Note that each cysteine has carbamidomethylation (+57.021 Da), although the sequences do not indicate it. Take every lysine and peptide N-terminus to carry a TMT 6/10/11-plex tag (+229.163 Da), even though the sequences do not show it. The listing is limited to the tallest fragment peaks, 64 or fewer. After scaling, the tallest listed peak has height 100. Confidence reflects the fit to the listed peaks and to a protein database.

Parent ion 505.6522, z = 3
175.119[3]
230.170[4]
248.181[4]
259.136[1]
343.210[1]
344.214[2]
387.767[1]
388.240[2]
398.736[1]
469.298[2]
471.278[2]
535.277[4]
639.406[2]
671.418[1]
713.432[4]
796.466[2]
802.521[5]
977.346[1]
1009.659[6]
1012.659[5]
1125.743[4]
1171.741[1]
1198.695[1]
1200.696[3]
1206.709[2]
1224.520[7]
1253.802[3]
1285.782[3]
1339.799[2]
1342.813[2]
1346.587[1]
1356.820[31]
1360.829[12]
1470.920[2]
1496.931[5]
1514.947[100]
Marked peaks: y1 +R at 175.119 | y6 at 713.432 | y8 +TK at 1171.741 | b1 +N at 344.214 | b3 +TK at 802.521 | b5 +PL at 1012.659 | b6 +L at 1125.743 | b7 +Q at 1253.802 | p at 1514.947 | intact tag at 230.170
Proposed peptides:
* NTKPLLQSR, fairly confident
PTMs: only the fixed ones | Theoretical neutral mass: 1513.9346 Da | Precursor mass error: +0.1 ppm | Explained intensity: 56% | Bond coverage: 6 of 8 | Observed mass: 1513.935 Da | Residues the ladder does not order: T2-K3, P4-L5

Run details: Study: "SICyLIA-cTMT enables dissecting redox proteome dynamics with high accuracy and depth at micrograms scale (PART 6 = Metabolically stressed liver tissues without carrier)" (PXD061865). Material from Mus musculus was analysed. Conditions of this sample: strain: C57BL/6J background; material: liver; tmt channels: wild type and ob/ob mouse livers. The digesting enzyme was trypsin. Spectrometer: Orbitrap Fusion Lumos. Multiply charged fragments may be listed at their singly charged m/z, since the data were charge-deconvoluted.